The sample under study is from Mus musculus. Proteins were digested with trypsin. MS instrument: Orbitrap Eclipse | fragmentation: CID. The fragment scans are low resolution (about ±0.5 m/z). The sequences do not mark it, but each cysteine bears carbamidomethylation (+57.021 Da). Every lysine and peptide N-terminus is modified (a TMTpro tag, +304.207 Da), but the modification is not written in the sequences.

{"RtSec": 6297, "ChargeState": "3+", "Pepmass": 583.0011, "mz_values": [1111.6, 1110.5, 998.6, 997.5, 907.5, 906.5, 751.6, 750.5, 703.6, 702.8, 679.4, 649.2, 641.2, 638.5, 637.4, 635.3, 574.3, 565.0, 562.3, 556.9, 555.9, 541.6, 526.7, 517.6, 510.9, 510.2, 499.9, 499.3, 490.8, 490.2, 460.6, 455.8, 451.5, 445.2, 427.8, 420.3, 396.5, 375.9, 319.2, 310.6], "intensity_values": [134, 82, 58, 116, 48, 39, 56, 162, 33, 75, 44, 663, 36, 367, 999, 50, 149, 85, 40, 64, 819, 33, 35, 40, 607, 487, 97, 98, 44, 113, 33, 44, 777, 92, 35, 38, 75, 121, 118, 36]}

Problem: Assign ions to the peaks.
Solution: y2^2+ or b3^2+ = 319.2 | b4^2+ or y3^2+ = 375.9 | y1 = 451.5 | y4^2+ = 455.8 | b2 or b6-H2O^2+ = 490.2 | y5^2+ or b6^2+ = 499.3 | y6^2+ or b7^2+ = 555.9 | y2 = 637.4 | y2 13C = 638.5 | b8^2+ = 649.2 | y3 or b4 = 750.5 | b6 or y5 = 997.5 | b7 or y6 = 1110.5

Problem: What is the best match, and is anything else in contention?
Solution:
#1 NAFISCIWK (prob. 99%)

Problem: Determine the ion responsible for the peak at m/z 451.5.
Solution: The peak at m/z 451.5 comes from y1, that is, the last residue (K), charge 1+.

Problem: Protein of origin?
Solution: Exocyst complex component 1 (Exoc1, Q8R3S6), residues 109 to 117.

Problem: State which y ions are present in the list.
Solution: y1, y2 and y4.

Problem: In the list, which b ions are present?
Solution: b8.